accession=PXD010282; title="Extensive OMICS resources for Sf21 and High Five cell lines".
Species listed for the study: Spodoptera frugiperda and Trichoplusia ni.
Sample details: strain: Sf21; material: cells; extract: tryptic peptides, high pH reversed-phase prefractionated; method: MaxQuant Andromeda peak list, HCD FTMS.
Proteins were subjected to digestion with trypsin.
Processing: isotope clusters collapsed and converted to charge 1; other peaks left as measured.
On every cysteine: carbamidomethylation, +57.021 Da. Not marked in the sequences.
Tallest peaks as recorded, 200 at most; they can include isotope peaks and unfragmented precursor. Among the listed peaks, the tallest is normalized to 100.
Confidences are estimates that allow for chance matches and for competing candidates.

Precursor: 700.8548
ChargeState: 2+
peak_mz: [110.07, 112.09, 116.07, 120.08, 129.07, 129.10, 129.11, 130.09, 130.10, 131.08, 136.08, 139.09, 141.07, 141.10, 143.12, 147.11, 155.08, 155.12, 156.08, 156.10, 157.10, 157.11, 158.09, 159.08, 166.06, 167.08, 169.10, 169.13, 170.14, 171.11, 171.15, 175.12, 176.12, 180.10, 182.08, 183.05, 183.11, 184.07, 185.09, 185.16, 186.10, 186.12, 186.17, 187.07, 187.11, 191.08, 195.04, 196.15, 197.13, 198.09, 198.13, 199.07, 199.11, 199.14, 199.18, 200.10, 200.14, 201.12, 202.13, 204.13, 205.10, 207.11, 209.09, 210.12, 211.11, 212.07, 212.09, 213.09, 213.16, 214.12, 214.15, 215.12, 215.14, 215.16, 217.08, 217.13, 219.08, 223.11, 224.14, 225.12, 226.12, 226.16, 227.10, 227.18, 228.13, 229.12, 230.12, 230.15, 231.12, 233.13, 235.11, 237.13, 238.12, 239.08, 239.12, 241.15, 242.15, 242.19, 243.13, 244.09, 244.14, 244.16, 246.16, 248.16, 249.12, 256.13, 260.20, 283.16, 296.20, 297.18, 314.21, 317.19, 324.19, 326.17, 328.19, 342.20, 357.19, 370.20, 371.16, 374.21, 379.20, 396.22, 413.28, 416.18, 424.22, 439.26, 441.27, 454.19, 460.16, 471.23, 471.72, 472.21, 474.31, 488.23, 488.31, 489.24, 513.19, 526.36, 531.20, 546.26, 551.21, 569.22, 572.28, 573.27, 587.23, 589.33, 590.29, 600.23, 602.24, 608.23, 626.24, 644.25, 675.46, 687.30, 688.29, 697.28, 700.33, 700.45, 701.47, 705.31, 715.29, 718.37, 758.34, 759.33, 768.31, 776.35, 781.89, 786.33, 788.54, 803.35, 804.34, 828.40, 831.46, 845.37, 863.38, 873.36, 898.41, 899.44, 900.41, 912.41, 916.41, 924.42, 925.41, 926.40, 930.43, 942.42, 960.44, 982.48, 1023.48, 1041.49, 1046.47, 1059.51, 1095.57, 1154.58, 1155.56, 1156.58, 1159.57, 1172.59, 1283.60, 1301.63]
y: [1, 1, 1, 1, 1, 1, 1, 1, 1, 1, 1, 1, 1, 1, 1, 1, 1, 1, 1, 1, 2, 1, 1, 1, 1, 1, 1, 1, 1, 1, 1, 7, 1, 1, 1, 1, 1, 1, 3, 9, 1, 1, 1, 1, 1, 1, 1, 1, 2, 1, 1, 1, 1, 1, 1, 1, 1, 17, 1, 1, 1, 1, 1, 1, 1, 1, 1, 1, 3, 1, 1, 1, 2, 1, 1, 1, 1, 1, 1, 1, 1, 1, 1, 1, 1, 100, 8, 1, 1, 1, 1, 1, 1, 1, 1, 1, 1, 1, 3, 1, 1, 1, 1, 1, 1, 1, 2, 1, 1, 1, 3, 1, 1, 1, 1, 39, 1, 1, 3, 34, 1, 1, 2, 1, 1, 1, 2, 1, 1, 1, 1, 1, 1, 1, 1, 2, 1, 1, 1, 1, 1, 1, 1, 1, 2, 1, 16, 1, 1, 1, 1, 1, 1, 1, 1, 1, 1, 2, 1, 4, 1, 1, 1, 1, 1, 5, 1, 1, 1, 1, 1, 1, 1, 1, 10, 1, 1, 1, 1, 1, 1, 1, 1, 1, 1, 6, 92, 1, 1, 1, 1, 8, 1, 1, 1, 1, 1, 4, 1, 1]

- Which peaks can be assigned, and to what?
  y1 +R	175.12
y2 +A	246.16
y3 +A	317.19
y4 +G	374.21
y5 +D	489.24
y6 +T	590.29
y7 +D	705.31
y8 +A	776.35
y9 +S	863.38
y10 +P	960.44
y11 +V	1059.51
y12 +I	1172.59
y13 +E	1301.63
b2 +VE	229.12
b3 +I	342.20
b4 +V	441.27
b12	1155.56
y1-H2O	157.11
y1-NH3	158.09
y4-NH3	357.19
y5-H2O	471.23
y5-NH3	472.21
y6-H2O	572.28
y6-NH3	573.27
y7-H2O	687.30
y7-NH3	688.29
y8-H2O	758.34
y8-NH3	759.33
y9-H2O	845.37
y10-H2O	942.42
y10-H2O++	471.72
y11-H2O	1041.49
y12-H2O	1154.58
b2-H2O	211.11
b3-H2O	324.19
a2	201.12
a3	314.21
a4	413.28
internal GA	129.07
internal SA-CO	131.08
internal SA-H2O	141.07
internal PS-CO	157.10
internal SA	159.08
internal PS-H2O	167.08
internal VP-CO	169.13
internal PS	185.09
internal IV-CO	185.16
internal AD	187.07
internal VP	197.13
internal DT-H2O	199.07
internal GAA	200.10
internal IV	213.16
internal EI-CO	215.14
internal DT	217.08
internal EI-H2O	225.12
internal PSA-H2O	238.12
internal EI	243.13
internal DGA	244.09
internal PSA	256.13
internal PSAD	371.16
internal EIVP	439.26
internal PSADTD	587.23
imm R-NH3	112.09
imm R	129.11
internal VP-CO iso1	170.14
y1 iso1	176.12
internal PS iso1	186.10
internal IV-CO iso1	186.17
internal VP iso1	198.13
a2 iso1	202.13
b2 iso1	230.12
b2 iso2	231.12
internal PSA-H2O iso1	239.12
internal EI iso1	244.14

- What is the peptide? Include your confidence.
  VEIVPSADTDGAAR
Est. probability: 0.99

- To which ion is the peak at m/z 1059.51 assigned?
  Ion: y11. m/z: 1059.51. Corresponds to the last 11 residues (VPSADTDGAAR), charge 1+.

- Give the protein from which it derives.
  SFRICE_021841 (SFRICE_021841, A0A2H1W0Y8, Spodoptera frugiperda), residues 720 to 733 (shared; other genes: 1).

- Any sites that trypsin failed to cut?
  There are none.

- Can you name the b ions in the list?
  b2, b3, b4 and b12.